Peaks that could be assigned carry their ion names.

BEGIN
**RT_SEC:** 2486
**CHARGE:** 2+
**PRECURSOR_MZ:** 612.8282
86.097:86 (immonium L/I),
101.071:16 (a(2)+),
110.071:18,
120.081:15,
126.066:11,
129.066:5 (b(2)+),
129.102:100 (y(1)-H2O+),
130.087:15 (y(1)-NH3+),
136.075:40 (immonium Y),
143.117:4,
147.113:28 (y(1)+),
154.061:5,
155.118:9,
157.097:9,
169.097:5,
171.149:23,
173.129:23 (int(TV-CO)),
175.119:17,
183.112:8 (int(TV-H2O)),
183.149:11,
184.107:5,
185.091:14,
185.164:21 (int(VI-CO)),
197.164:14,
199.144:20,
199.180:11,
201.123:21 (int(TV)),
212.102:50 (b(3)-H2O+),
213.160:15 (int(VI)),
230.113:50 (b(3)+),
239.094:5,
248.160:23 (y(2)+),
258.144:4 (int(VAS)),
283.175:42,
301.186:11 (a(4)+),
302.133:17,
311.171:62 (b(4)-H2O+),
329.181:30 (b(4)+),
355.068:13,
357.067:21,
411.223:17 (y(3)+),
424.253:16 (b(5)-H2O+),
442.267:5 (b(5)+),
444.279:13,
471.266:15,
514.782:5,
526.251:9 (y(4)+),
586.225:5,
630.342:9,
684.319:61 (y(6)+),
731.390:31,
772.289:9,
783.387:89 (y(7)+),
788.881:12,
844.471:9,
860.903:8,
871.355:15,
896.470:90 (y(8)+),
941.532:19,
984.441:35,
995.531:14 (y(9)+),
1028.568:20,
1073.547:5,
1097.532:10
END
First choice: GATVIVASDYTK (prob. 0.99)
PTMs: none
Calculated mass: 1223.6398 Da
Precursor error: +1.7 ppm
Backbone bonds with an ion: 9 of 11

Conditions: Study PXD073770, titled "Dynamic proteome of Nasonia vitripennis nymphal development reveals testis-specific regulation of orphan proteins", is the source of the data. The sample was prepared from Nasonia vitripennis. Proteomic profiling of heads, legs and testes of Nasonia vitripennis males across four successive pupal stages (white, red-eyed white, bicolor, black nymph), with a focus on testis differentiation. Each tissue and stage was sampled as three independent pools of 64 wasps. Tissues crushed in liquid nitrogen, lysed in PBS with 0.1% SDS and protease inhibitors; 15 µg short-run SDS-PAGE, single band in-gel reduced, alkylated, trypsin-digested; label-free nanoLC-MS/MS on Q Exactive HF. Enzyme: trypsin. Measured on Q Exactive HF.